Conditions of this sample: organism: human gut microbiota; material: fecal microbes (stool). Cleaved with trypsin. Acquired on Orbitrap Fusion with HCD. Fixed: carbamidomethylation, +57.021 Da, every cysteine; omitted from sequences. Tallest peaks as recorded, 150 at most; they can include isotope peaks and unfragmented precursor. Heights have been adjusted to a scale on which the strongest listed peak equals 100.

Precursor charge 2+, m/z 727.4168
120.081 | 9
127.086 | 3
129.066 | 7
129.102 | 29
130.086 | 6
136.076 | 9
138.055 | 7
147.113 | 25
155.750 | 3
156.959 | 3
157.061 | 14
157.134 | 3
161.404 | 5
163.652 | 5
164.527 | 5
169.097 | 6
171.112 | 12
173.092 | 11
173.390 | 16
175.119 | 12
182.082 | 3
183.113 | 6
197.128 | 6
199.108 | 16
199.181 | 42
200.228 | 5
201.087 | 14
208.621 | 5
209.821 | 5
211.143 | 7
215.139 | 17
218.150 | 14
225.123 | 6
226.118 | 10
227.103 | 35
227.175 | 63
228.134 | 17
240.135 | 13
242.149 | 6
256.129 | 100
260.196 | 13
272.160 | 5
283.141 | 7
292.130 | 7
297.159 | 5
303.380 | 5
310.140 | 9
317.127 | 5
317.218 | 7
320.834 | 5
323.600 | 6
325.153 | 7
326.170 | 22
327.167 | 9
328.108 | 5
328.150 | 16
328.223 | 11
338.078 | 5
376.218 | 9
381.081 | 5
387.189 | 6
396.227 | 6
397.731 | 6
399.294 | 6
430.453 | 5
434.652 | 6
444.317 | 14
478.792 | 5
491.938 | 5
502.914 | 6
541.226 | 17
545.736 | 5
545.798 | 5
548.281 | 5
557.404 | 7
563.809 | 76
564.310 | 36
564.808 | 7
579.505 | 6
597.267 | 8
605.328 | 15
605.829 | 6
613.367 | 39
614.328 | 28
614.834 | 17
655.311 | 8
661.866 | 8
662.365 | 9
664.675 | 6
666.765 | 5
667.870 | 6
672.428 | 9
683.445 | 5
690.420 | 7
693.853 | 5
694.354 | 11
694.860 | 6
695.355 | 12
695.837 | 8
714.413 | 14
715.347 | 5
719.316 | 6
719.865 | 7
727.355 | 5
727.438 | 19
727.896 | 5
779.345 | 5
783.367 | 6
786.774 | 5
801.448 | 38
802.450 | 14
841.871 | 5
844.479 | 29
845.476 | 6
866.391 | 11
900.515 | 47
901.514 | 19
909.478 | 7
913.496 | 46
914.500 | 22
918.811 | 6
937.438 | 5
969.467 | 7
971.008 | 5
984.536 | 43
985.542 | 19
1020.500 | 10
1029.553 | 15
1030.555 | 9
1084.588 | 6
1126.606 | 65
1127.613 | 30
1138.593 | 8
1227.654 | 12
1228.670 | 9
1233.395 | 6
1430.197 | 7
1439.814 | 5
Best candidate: ILTPEVSTPQAVAK - 99%
Formula: C65H112N16O21; Theoretical neutral mass: 1452.8188 Da; Error: +0.2 ppm; Cleavages seen: 10 of 13; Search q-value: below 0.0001; Order not fixed by the main ion series: P9-A11
Marked peaks:
m/z 129.102: y1-H2O
m/z 130.086: y1-NH3
m/z 147.113: y1
m/z 199.181: a2
m/z 218.150: y2
m/z 227.175: b2
m/z 242.149: AVA internal
m/z 310.140: TPE-H2O internal
m/z 317.218: y3
m/z 326.170: PEV internal
m/z 327.167: TPQ internal
m/z 328.150: TPE internal
m/z 328.223: b3
m/z 396.227: PQAV internal
m/z 563.809: y11²⁺
m/z 564.310: y11²⁺ iso1
m/z 564.808: y11²⁺ iso2
m/z 605.328: y12-H2O²⁺
m/z 605.829: y12-H2O²⁺ iso1
m/z 613.367: y6
m/z 614.328: y12²⁺
m/z 614.834: y12²⁺ iso1
m/z 661.866: y13-H2O²⁺
m/z 662.365: y13-NH3²⁺
m/z 714.413: y7
m/z 801.448: y8
m/z 802.450: y8 iso1
m/z 900.515: y9
m/z 901.514: y9 iso1
m/z 1029.553: y10
m/z 1030.555: y10 iso1
m/z 1126.606: y11
m/z 1127.613: y11 iso1
m/z 1227.654: y12